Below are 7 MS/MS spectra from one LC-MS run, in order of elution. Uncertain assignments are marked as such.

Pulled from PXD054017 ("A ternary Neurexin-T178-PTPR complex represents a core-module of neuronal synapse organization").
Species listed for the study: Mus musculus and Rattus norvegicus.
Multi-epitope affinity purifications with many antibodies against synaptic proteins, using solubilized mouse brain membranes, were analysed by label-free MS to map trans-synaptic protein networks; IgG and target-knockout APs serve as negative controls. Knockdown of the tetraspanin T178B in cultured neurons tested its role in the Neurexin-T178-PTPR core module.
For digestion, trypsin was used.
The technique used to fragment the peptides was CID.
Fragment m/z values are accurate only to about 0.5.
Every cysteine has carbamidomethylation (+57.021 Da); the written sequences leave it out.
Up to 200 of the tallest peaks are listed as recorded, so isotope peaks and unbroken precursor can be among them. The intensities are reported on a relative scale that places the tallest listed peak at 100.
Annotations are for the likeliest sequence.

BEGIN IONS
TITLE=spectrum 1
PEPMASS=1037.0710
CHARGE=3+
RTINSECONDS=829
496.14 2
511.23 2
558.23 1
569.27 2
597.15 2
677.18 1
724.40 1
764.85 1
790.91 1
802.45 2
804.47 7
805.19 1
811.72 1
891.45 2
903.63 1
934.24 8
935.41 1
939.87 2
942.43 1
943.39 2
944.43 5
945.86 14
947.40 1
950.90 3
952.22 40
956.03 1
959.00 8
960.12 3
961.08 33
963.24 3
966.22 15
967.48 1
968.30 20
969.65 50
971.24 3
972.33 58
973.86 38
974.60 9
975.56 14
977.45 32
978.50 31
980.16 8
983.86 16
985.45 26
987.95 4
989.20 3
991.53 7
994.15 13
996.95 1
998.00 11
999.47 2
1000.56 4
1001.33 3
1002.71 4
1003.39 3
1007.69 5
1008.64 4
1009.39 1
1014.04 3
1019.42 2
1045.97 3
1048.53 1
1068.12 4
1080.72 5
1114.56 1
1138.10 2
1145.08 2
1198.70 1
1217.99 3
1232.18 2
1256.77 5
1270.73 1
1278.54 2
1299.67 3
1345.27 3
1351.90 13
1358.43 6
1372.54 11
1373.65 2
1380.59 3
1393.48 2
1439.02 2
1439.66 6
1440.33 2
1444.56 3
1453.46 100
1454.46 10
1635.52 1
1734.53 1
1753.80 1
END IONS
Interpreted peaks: no assignments
Peptide: unidentified

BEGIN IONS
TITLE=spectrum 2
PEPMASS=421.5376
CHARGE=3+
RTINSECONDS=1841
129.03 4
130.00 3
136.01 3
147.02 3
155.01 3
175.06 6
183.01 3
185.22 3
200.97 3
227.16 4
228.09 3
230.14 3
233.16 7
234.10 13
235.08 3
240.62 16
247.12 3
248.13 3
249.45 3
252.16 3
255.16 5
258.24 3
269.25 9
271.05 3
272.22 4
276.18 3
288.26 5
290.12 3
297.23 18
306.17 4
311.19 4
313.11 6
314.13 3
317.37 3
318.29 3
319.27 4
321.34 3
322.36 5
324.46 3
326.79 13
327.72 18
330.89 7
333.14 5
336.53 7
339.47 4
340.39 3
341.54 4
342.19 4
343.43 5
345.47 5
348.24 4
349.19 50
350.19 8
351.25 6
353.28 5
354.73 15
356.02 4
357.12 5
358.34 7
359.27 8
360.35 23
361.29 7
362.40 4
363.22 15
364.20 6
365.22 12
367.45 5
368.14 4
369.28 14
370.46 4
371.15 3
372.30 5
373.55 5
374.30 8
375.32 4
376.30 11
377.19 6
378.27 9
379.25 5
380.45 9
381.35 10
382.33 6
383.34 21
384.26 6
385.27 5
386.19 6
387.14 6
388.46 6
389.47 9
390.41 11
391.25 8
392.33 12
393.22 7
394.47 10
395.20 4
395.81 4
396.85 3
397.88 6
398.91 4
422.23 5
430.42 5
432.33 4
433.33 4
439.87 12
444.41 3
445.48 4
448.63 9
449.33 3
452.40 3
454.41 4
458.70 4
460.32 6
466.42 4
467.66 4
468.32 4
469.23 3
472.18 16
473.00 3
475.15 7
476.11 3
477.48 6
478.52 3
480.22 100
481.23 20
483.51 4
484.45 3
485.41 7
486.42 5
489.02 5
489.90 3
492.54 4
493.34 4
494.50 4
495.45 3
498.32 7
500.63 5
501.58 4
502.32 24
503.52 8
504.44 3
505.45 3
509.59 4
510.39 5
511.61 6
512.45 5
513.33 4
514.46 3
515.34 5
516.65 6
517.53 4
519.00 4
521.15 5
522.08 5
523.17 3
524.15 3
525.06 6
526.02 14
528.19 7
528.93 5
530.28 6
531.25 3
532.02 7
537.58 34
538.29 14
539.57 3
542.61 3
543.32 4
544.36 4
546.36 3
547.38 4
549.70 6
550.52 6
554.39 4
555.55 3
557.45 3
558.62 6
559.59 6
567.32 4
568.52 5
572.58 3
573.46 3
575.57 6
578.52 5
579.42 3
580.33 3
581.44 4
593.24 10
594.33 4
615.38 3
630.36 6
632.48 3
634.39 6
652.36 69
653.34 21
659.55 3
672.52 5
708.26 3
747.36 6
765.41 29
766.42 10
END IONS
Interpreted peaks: 234.10 y2, 349.19 y3, 480.22 y4, 240.62 y4++, 593.24 y5, 297.23 y5++, 354.73 y6++, 392.33 b7++, 269.25 b5-H2O++, 652.36 b6-H2O, 326.79 b6-H2O++, 765.41 b7-H2O, 383.34 b7-H2O++, 350.19 y3 13C, 481.23 y4 13C, 594.33 y5 13C, 653.34 b6-H2O 13C, 766.42 b7-H2O 13C
Peptide: EAKPEDLMDSK 80%

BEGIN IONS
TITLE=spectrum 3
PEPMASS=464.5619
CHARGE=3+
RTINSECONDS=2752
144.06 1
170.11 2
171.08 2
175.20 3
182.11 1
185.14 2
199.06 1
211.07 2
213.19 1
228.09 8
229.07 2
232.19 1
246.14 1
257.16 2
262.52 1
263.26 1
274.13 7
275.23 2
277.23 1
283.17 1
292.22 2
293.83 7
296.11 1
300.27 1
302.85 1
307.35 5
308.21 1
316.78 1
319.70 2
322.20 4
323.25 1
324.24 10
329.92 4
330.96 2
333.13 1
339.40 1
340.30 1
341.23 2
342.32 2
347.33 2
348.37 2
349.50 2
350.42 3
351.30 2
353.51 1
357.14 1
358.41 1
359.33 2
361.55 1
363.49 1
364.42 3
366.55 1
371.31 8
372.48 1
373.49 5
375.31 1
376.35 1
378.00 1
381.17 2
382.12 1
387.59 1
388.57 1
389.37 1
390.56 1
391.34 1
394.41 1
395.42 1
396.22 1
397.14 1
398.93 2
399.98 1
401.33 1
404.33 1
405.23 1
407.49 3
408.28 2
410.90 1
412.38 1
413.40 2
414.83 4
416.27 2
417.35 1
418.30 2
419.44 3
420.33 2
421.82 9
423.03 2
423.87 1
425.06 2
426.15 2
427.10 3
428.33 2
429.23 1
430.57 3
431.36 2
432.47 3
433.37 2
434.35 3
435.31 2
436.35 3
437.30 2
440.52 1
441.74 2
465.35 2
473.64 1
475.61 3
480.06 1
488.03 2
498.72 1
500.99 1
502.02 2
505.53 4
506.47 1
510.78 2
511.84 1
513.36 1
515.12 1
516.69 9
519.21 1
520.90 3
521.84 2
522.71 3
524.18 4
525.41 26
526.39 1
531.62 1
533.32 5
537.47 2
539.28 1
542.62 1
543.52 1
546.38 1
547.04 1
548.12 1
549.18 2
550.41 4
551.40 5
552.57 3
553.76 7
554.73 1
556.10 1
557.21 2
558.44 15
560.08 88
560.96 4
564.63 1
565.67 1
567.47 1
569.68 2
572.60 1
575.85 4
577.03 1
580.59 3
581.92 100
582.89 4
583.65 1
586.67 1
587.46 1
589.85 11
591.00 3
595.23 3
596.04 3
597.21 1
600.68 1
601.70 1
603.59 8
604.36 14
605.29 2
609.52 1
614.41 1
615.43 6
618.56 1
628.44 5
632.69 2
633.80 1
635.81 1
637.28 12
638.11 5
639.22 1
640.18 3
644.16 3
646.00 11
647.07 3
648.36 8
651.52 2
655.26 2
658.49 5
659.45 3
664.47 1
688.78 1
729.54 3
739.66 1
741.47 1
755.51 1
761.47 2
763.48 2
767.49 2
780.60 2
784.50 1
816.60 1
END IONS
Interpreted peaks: no assignments
Peptide: unassigned

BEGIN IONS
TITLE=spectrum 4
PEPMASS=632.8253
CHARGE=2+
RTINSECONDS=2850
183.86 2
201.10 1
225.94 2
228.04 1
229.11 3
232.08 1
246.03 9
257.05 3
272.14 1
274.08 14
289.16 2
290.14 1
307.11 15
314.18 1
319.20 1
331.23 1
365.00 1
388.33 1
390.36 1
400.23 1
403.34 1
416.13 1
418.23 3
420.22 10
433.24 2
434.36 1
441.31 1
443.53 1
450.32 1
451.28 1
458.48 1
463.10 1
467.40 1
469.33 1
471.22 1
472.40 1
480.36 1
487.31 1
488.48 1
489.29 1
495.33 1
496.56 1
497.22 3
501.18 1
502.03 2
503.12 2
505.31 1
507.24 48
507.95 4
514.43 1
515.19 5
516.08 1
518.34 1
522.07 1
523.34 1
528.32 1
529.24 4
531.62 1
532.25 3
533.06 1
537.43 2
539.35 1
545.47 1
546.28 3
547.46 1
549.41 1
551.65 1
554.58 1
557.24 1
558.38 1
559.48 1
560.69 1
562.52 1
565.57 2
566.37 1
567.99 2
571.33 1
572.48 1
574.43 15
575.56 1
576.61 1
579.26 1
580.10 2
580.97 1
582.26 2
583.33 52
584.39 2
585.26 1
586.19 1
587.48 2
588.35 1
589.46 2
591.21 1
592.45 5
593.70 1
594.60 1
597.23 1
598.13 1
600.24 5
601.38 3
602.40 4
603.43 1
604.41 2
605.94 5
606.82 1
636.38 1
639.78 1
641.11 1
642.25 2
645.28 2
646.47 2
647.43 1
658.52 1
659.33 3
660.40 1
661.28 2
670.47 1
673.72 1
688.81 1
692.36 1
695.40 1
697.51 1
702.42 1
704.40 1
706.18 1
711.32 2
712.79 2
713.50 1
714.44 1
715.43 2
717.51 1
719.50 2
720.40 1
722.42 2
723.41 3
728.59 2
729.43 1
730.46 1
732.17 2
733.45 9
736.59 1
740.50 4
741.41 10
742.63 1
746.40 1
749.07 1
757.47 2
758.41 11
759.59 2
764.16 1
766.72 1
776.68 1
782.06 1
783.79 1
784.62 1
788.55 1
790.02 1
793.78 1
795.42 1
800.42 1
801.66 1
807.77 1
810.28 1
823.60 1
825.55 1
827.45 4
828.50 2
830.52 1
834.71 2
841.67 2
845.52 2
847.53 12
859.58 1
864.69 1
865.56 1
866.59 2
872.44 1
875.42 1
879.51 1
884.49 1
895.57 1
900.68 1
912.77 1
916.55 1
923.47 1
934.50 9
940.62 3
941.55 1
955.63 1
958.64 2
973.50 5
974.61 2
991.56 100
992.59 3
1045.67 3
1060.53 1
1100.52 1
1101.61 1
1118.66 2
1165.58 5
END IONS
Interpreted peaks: 420.22 y4, 507.24 y5, 934.50 y9, 991.56 y10, 274.08 b2, 600.24 b5, 758.41 b7, 973.50 y10-H2O, 257.05 b2-NH3, 583.33 b5-NH3, 740.50 b7-H2O, 741.41 b7-NH3, 827.45 b8-H2O, 246.03 a2, 584.39 b5-NH3 13C, 759.59 b7 13C, 828.50 b8-H2O 13C, 974.61 y10-H2O 13C, 992.59 y10 13C
Peptide: WSGLRASSASSR 65%

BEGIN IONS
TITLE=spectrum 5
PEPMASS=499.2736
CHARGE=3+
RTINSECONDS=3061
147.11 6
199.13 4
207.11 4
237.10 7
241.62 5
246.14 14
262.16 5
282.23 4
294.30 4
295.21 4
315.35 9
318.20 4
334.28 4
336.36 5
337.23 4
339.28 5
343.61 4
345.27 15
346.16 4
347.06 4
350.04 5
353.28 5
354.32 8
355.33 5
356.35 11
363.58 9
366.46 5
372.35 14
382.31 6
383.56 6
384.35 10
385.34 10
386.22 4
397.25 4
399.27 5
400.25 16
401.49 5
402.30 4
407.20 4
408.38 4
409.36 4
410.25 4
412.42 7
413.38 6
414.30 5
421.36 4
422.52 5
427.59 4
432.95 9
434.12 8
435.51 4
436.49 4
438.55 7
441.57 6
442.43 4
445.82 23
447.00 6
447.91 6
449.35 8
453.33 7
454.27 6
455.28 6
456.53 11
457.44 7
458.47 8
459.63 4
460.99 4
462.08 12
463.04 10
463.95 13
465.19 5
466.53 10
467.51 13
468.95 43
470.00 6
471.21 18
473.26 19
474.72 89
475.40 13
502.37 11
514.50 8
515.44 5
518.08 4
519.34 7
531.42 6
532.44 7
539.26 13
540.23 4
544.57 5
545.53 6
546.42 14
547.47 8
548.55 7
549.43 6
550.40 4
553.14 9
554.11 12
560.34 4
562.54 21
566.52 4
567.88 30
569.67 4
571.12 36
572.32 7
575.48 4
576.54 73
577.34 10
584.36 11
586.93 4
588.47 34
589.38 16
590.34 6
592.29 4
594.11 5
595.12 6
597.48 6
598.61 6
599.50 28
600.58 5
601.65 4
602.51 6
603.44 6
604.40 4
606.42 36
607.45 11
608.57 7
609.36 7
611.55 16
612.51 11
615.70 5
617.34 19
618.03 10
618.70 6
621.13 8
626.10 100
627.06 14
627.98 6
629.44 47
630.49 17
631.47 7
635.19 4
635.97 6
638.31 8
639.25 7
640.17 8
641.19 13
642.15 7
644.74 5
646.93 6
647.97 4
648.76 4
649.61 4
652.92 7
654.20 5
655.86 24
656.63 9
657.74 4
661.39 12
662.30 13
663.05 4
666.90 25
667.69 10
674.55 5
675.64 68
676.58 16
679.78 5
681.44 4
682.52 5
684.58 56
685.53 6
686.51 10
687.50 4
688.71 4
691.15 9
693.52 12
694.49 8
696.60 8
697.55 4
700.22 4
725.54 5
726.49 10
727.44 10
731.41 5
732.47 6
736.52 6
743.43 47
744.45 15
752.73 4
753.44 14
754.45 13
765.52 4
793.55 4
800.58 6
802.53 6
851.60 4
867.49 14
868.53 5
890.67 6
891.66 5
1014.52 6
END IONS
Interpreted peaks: no assignments
Peptide: unknown

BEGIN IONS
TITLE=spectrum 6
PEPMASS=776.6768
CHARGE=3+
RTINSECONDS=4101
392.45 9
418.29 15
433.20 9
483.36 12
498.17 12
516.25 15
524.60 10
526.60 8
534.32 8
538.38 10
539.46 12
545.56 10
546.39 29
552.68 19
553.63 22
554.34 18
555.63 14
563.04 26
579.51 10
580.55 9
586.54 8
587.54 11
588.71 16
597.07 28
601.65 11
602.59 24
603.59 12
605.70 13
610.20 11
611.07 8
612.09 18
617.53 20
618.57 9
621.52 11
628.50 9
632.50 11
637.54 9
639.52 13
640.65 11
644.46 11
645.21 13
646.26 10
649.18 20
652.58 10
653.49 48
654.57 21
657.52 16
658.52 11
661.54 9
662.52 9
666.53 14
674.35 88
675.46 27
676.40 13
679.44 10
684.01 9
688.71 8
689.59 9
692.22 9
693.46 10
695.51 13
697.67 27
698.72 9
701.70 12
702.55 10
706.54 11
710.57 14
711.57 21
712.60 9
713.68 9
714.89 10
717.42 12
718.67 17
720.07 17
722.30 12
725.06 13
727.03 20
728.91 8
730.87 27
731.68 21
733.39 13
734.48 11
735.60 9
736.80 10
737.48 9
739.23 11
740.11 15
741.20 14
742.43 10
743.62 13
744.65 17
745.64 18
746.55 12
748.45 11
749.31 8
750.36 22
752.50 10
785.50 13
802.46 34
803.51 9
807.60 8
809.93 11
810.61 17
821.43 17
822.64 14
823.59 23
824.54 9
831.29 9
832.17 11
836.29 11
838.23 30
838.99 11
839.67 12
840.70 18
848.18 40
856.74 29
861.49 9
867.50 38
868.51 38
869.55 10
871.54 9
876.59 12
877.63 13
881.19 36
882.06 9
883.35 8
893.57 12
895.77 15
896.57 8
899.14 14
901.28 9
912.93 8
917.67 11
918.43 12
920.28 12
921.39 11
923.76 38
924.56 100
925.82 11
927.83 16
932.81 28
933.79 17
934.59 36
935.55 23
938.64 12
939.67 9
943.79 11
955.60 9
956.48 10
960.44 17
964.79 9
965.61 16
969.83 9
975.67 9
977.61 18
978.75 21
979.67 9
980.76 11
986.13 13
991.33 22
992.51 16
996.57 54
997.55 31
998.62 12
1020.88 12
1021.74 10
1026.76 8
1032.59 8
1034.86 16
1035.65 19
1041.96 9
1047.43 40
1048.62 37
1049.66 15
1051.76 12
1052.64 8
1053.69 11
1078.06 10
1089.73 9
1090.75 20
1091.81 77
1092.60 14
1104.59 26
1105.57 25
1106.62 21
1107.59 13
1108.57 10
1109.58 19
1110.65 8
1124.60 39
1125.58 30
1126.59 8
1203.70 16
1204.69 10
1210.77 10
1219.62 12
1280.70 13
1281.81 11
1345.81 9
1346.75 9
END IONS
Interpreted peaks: 418.29 y3, 546.39 y4, 674.35 y6, 802.46 y7, 965.61 y8, 526.60 y9++, 1109.58 y10, 612.09 y11++, 727.03 y13++, 1219.62 b10, 675.46 y6 13C, 803.51 y7 13C, 1110.65 y10 13C
Peptide: AFEDWLNDDLGSYQGAQENR 80%

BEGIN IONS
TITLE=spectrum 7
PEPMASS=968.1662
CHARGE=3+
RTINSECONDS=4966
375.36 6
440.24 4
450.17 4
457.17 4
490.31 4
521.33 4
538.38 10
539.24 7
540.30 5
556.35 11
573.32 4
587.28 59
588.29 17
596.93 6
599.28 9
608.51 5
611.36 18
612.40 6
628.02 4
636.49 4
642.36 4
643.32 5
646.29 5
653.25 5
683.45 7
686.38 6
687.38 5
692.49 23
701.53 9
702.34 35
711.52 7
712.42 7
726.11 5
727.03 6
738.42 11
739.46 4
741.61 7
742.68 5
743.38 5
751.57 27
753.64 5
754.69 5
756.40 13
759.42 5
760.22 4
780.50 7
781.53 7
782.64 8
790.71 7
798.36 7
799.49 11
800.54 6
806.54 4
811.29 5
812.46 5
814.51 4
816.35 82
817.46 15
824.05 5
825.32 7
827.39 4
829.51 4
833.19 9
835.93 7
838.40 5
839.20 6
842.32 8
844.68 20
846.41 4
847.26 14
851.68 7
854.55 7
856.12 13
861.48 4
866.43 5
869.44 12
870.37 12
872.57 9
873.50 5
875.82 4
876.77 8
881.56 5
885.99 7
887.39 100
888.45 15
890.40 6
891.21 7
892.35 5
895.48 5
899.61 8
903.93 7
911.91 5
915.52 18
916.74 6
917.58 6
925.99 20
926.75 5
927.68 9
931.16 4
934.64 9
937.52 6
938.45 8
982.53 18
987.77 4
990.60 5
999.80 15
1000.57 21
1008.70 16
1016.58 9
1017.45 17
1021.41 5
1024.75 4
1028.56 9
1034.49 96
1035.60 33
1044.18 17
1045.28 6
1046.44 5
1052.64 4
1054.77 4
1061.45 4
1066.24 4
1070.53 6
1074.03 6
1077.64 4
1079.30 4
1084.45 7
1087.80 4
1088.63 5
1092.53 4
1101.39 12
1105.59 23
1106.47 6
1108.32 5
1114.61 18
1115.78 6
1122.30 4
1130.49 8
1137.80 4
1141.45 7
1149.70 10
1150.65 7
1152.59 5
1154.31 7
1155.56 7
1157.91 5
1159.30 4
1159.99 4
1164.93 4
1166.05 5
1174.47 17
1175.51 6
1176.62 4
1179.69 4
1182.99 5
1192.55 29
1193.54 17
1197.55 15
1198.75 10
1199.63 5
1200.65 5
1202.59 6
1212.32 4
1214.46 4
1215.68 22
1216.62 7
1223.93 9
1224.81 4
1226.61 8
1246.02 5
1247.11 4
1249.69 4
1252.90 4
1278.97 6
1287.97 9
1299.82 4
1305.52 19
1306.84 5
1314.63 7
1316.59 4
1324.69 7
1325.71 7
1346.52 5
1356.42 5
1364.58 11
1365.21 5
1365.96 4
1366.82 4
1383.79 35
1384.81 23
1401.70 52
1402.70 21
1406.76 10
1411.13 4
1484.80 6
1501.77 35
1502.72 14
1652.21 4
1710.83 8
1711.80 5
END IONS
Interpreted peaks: 490.31 y4, 587.28 y5, 702.34 y6, 816.35 y7, 887.39 y8, 1034.49 y9, 1105.59 y10, 1192.55 y11, 1501.77 y14, 751.57 y14++, 844.68 y15++, 1223.93 y22++, 1287.97 y23++, 457.17 b4, 556.35 b5, 643.32 b6, 756.40 b7, 1000.57 b9, 1114.61 b10, 1215.68 b11, 1401.70 b12, 701.53 b12++, 799.49 b14++, 1710.83 b15, 856.12 b15++, 899.61 b16++, 1044.18 b19++, 1101.39 b20++, 1364.58 b25++, 798.36 y7-H2O, 1017.45 y9-NH3, 538.38 b5-H2O, 738.42 b7-H2O, 982.53 b9-H2O, 1197.55 b11-H2O, 1383.79 b12-H2O, 925.99 b17-H2O++, 1149.70 b21-H2O++, 869.44 b8-H2O or y8-H2O, 870.37 y8-NH3 or b8-NH3, 1008.70 y18++ or b18++, 1174.47 y21++ or y11-H2O, 588.29 y5 13C, 817.46 y7 13C, 888.45 y8 13C, 1035.60 y9 13C, 1106.47 y10 13C, 1115.78 b10 13C, 1193.54 y11 13C, 1216.62 b11 13C, 1384.81 b12-H2O 13C, 1402.70 b12 13C, 1502.72 y14 13C, 1711.80 b15 13C
Peptide: QTVQVSLMLNTWPVISAFANDPDVTR 98%
Calculated mass: 2901.4695 Da
Bonds covered: 19 of 25
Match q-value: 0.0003